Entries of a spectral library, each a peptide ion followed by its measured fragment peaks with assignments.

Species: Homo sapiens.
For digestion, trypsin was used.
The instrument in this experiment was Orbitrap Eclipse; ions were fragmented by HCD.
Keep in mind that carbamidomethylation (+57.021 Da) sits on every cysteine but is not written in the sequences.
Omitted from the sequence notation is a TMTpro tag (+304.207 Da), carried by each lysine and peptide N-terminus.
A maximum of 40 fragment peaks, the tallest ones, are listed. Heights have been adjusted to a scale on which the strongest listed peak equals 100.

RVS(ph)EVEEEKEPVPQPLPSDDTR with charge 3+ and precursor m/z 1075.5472
276.166	100% [y2]
1125.550	34% [y10]
900.440	23% [y8]
181.615	23%
1043.222	21%
391.193	19% [y3]
690.304	18% [y6]
1322.676	17% [y12 iso1]
988.061	17%
226.118	16% [int(PQ)]
175.118	16% [y1]
903.998	15% [b10-H3PO4++ iso1]
1321.671	13% [y12]
415.145	12% [int(PSDD)]
1002.058	11% [b12-H3PO4++ iso1]
461.315	11% [b1]
903.497	11% [b10-H3PO4++]
629.404	10% [b3-H3PO4]
987.559	9%
952.023	9% [b11-H3PO4++]
138.054	8%
305.214	8% [tag ion]
889.500	7%
673.277	7% [y6-NH3]
1483.767	7%
230.169	7%
838.978	7% [b9-H3PO4++]
1475.256	7%
233.179	7%
158.092	6% [y1-NH3]
259.139	6% [y2-NH3]
1244.643	6% [b8-H3PO4]
232.140	6%
1001.557	6% [b12-H3PO4++]
961.531	5%
758.447	5% [b4-H3PO4]
419.294	5%
1115.601	5% [b7-H3PO4]
986.557	5% [b6-H3PO4]
115.086	5%
Confidence: 0.99

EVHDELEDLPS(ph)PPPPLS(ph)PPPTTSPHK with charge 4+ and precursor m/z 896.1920
636.306	100% [b8++]
167.081	94%
847.473	93%
457.730	73% [b5++]
1271.601	55% [b8]
393.208	51% [b4++]
451.319	51% [y1]
821.465	47% [y13-H3PO4++]
264.134	47%
633.361	43% [y9++]
195.076	42%
869.992	41% [y14-H3PO4++]
685.430	39% [y3]
533.324	39% [b2]
584.835	36% [y8++]
1265.711	33% [y9]
514.272	29% [b6++]
474.270	29%
434.256	28% [b1]
785.409	27% [b4]
377.217	26%
181.613	23%
1168.659	22% [y8]
294.692	22% [y2++]
860.477	22%
667.871	21% [y10-H3PO4++]
343.219	21% [y3++]
1071.607	20% [y7]
605.393	20%
1384.686	19% [b9]
670.383	18% [b3]
578.793	18% [b7++]
914.451	18% [b5]
443.732	18%
548.372	17%
588.377	16% [y2]
227.102	15%
571.322	15%
236.139	14%
230.169	13%
Confidence: 0.99

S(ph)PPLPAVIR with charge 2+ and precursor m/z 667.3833
862.548	100% [y8]
627.398	89%
618.392	74% [p-H3PO4++]
374.235	56%
1075.639	22%
1074.640	22%
1178.639	19%
1080.657	18%
175.118	16% [y1]
1173.621	15%
1172.622	15%
1078.650	13%
1177.637	13%
609.387	10%
765.496	10% [y7]
1093.649	10%
1176.633	10%
1092.650	10%
555.360	9% [y5]
392.246	9%
845.522	9% [y8-NH3]
1098.667	9%
681.424	8% [b4-H3PO4]
289.161	8%
519.345	8%
988.590	7%
815.421	7%
268.165	6% [int(PAV)]
538.334	6% [y5-NH3]
406.261	6%
181.614	6%
1073.643	6%
1096.661	5%
985.580	5%
575.354	5% [int(PPLPAV)]
305.214	5% [tag ion]
1171.624	5%
779.401	4% [b4]
284.139	4%
230.170	4%
Confidence: 0.99

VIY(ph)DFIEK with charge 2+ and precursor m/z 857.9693
404.282	100% [b1]
138.054	99%
181.617	87%
305.214	79% [tag ion]
451.319	70% [y1]
376.287	48% [a1]
632.368	44%
204.086	41%
580.362	39% [y2]
517.366	36% [b2]
875.421	36% [b4]
183.149	29%
818.487	29%
168.065	28%
1023.492	27%
230.169	27%
274.091	27%
578.329	26%
461.304	25%
233.179	24%
575.348	23%
167.081	23%
418.297	23%
388.288	22%
120.080	22% [imm F]
731.437	20%
136.075	20% [imm Y]
175.118	20%
841.515	20%
1022.489	18% [b5]
262.151	18%
1136.575	18%
922.447	17%
1312.656	17%
760.395	17% [b3]
211.143	16%
472.147	16% [int(IY(ph)D)]
110.071	16%
790.406	15%
1554.797	15%
Confidence: 0.99

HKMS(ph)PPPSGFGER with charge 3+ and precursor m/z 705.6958
944.463	100% [y9 iso1]
943.460	92% [y9]
673.369	70%
537.821	56% [b4-H3PO4++]
679.372	52%
931.990	30%
928.982	27%
442.272	24% [b1]
846.407	22% [y8]
305.213	22% [tag ion]
175.118	22% [y1]
931.489	19%
414.277	17% [a1]
1144.524	17%
937.987	17%
230.169	17%
437.790	17% [b2++]
800.445	16%
926.443	15%
940.994	14%
749.355	14% [y7]
538.352	14%
451.319	14%
388.287	13%
546.827	13%
181.613	11%
914.499	11%
939.992	11%
919.515	10%
1013.483	10%
1695.818	10%
788.917	10%
503.311	9% [b3++]
786.376	9%
685.418	9%
1143.521	8% [y11-H3PO4]
829.383	8% [y8-NH3]
913.499	8%
378.139	8%
857.445	8%
Confidence: 0.99

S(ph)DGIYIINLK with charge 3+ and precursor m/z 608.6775
757.343	100% [b4]
136.075	94% [imm Y]
451.319	93% [y1]
822.430	69% [b5-H3PO4]
659.367	68% [b4-H3PO4]
678.445	55% [y3]
920.405	55% [b5]
564.403	41% [y2]
631.372	33%
249.159	26% [int(IY-CO)]
729.349	25% [a4]
546.283	24% [b3-H3PO4]
935.513	21% [b6-H3PO4]
644.260	20% [b3]
791.529	20% [y4]
661.419	20% [y3-NH3]
489.262	18% [b2-H3PO4]
794.435	18%
316.190	14%
307.184	14%
1033.488	14% [b6]
305.214	13% [tag ion]
181.616	12%
774.502	12% [y4-NH3]
892.411	11% [a5]
228.133	11% [int(IN)]
230.169	11%
200.139	10% [int(IN-CO)]
587.239	9% [b2]
689.414	9%
388.287	8%
374.235	7%
365.178	7%
199.180	7%
907.519	7%
277.154	6% [int(IY)]
574.387	6%
183.112	6%
840.440	5%
341.217	5% [int(IIN)]
Confidence: 0.99